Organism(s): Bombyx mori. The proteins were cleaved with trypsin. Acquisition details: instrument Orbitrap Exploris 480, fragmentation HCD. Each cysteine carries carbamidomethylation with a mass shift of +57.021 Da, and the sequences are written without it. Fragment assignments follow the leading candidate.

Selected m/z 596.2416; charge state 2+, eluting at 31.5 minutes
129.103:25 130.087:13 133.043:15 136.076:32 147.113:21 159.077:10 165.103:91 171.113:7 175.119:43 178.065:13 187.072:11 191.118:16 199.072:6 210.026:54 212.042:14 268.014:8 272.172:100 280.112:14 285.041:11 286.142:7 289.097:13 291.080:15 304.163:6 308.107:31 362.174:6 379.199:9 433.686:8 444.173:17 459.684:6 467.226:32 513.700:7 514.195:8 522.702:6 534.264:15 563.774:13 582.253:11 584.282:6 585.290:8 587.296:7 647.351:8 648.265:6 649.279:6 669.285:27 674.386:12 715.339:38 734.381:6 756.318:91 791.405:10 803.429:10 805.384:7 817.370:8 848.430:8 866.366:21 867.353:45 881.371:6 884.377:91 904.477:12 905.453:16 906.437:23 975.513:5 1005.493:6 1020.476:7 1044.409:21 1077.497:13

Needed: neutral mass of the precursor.
1190.469 Da, obtained as 2 × (m/z − 1.00728).

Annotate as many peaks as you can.
884.377: y7
756.318: y6
867.353: y7-NH3
175.119: y1
467.226: y3
136.076: imm. Y
308.107: b2
669.285: y5
1044.409: y8
866.366: y7-H2O
133.043: imm. C(cam)
280.112: a2
582.253: y4
514.195: y8-NH3²⁺
433.686: y7-H2O²⁺
513.700: y8-H2O²⁺
304.163: y2

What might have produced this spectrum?
FCQSSDYER (near certain)

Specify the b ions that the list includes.
b2.

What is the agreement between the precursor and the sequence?
Compared with the calculated m/z (596.2404), the error amounts to +2.0 ppm.

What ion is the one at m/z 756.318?
m/z 756.318 is identified as y6, representing the last 6 residues (SSDYER), charge 1+.

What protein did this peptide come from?
Signal recognition particle subunit SRP72 (A0A8R2M5E1), residues 19 to 27.